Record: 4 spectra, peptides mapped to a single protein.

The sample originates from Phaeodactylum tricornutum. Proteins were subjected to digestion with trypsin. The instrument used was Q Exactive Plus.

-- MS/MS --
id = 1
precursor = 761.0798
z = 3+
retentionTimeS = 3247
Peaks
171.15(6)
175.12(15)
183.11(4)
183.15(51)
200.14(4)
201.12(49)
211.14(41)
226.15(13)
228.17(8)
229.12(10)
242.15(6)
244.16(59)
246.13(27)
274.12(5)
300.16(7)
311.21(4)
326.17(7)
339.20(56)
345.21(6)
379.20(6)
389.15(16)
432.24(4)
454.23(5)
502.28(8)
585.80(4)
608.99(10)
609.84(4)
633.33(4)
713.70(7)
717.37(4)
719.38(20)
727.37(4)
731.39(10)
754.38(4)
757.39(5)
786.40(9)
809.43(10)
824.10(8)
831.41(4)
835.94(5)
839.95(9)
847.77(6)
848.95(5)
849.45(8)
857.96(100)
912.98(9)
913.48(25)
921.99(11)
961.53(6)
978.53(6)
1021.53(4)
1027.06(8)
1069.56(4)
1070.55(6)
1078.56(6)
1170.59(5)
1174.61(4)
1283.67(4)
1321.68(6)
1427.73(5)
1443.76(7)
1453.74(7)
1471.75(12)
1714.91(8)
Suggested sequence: DIPLQPGVNETRPFATLSTPK
Estimated confidence: high
Interpreted peaks: 857.96 (y16++), 244.16 (y2), 339.20 (PLQ internal), 183.15 (IP-CO internal), 201.12 (a2), 211.14 (IP internal), 913.48 (y17-NH3++), 226.15 (y2-H2O), 921.99 (y17++), 229.12 (b2), 809.43 (y15++), 731.39 (y13++), 912.98 (y17-H2O++), 849.45 (y16-NH3++), 1027.06 (y19++), 1714.91 (y16), 1443.76 (y13-H2O), 326.17 (b3), 345.21 (y3), 242.15 (LQ internal), 978.53 (y18++), 961.53 (y9), 848.95 (y16-H2O++), 609.84 (y11++), 432.24 (y4)

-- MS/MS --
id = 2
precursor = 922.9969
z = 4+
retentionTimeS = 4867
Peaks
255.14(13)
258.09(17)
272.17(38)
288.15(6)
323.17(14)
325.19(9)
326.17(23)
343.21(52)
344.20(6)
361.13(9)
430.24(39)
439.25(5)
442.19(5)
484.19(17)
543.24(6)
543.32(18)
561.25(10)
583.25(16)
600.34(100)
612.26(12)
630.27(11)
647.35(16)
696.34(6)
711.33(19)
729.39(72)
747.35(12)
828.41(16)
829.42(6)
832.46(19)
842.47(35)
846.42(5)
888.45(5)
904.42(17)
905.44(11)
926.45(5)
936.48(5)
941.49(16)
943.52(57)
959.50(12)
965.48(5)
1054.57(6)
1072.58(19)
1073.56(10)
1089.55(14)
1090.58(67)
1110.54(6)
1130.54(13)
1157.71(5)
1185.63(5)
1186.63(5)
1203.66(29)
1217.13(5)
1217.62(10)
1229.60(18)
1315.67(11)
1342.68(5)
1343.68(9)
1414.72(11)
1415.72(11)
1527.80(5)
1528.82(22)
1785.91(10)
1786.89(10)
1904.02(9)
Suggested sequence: SVTSGDTVVLLGKPPQPNLPC[Carbamidomethyl]PEVLFTLEGLSAPR
Estimated confidence: high
Interpreted peaks: 600.34 (y6), 729.39 (y7), 1090.58 (y10), 943.52 (y9), 343.21 (y3), 430.24 (y4), 272.17 (y2), 842.47 (y8), 1203.66 (y11), 326.17 (PEV internal), 1528.82 (y14), 1072.58 (b11), 543.32 (y5), 484.19 (PC[Carbamidomethyl]PE internal), 258.09 (PC[Carbamidomethyl] internal), 647.35 (PPQPNL internal), 583.25 (PC[Carbamidomethyl]PEV internal), 941.49 (b10-H2O), 828.41 (b9-H2O), 323.17 (PPQ internal), 255.14 (y2-NH3), 959.50 (b10), 747.35 (b8), 1415.72 (b27-NH3++), 630.27 (b7-H2O), 1785.91 (y16), 1073.56 (y10-NH3), 361.13 (TSGD internal), 325.19 (PNL internal), 1904.02 (b19), 288.15 (b3), 696.34 (PC[Carbamidomethyl]PEVL internal), 1054.57 (b11-H2O), 439.25 (PEVL internal), 846.42 (b9), 1186.63 (y11-NH3)

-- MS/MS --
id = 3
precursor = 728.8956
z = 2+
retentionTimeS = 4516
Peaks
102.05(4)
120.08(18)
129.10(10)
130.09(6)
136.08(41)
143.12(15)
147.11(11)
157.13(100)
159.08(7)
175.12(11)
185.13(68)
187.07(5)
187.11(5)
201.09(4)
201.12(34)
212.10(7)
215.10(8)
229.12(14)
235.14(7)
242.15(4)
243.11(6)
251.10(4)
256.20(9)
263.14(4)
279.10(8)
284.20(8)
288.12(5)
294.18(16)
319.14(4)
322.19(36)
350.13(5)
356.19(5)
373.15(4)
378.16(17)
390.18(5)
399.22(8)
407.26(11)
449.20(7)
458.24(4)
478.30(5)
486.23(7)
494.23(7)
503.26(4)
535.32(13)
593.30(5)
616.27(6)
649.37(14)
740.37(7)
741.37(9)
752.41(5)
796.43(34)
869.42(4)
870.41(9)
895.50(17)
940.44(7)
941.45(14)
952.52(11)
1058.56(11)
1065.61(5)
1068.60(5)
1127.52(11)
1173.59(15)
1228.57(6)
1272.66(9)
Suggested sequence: AIVDYVFNGALFK
Estimated confidence: high
Interpreted peaks: 157.13 (a2), 185.13 (b2), 136.08 (immonium Y), 796.43 (y7), 120.08 (immonium F), 378.16 (VDY internal), 895.50 (y8), 294.18 (y2), 1173.59 (y10), 649.37 (y6), 535.32 (y5), 147.11 (y1), 407.26 (y3), 1058.56 (y9), 129.10 (y1-H2O), 1272.66 (y11), 256.20 (a3), 215.10 (VD internal), 399.22 (b4), 279.10 (DY internal), 284.20 (b3), 235.14 (YV-CO internal), 243.11 (NGA internal), 130.09 (y1-NH3), 390.18 (FNGA internal), 187.11 (VD-CO internal), 478.30 (y4), 356.19 (NGAL internal), 242.15 (GAL internal), 319.14 (FNG internal), 251.10 (DY-CO internal), 263.14 (YV internal)

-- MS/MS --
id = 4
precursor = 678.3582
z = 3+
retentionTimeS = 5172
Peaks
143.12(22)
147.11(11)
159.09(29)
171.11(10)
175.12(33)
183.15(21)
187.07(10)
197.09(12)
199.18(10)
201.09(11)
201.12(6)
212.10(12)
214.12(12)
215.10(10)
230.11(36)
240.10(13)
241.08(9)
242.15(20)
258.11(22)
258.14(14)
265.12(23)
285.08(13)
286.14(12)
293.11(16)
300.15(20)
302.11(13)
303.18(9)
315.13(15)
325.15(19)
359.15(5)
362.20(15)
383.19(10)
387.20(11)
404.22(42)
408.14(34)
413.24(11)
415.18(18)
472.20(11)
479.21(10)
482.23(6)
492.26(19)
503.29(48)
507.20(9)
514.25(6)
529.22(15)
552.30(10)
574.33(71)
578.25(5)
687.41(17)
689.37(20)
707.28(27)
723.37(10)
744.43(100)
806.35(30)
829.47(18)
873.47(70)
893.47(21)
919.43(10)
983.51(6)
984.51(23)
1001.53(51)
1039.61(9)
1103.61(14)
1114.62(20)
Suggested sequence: YEDVAEVLIQEGLAVTQR
Estimated confidence: high
Interpreted peaks: 744.43 (y7), 574.33 (y5), 873.47 (y8), 1001.53 (y9), 503.29 (y4), 404.22 (y3), 230.11 (TQ internal), 408.14 (b3), 175.12 (y1), 806.35 (b7), 707.28 (b6), 265.12 (a2), 984.51 (y9-NH3), 143.12 (VA-CO internal), 258.11 (QE internal), 242.15 (IQ internal), 1114.62 (y10), 300.15 (VAE internal), 492.26 (y9-H2O++), 415.18 (EDVA internal), 687.41 (y6), 293.11 (b2), 315.13 (QEG internal), 240.10 (QE-H2O internal), 212.10 (TQ-H2O internal), 201.09 (AE internal), 387.20 (y3-NH3), 919.43 (b8), 215.10 (DV internal), 187.07 (EG internal), 479.21 (a4), 171.11 (VA internal), 507.20 (b4), 303.18 (y2), 201.12 (VT internal), 983.51 (y9-H2O), 578.25 (b5)

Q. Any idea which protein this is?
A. TNase-like domain-containing protein (PHATRDRAFT_50440, B7GE46).

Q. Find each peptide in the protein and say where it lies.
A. SVTSGDTVVLLGKPPQPNLPCPEVLFTLEGLSAPR (33-67), DIPLQPGVNETRPFATLSTPK (465-485), YEDVAEVLIQEGLAVTQR (486-503), AIVDYVFNGALFK (566-578).

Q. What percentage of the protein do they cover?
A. 87 of 965 residues, which is 9%.